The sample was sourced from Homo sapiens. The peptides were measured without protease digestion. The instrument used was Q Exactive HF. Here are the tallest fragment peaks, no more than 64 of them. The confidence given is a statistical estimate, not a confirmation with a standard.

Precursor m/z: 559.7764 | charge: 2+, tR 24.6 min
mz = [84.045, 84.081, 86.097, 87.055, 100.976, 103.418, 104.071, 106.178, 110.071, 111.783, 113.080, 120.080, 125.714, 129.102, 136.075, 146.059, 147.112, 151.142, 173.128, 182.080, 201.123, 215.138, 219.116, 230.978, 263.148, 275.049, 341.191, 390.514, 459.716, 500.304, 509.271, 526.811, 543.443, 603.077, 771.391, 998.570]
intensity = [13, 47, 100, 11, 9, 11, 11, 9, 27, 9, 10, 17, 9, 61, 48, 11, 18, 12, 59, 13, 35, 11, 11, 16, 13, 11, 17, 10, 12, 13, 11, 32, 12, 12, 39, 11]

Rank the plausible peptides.
1) SLM(+15.99)PWFHGK, probability 0.98

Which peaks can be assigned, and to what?
84.081 = imm K-NH3 | 86.097 = imm L/I | 110.071 = imm H | 120.080 = imm F | 129.102 = y1-H2O | 147.112 = y1 | 173.128 = a2 | 201.123 = b2 | 341.191 = y3 | 459.716 = y7++ | 771.391 = y6

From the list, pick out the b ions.
b2.

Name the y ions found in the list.
y1, y3, y6 and y7.

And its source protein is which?
Megakaryocyte-associated tyrosine-protein kinase (MATK, P42679), residues 118 to 126 (other genes whose proteins hold it: 1).

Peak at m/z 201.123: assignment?
The peak at m/z 201.123 belongs to b2, i.e. the first 2 residues (SL), charge 1+.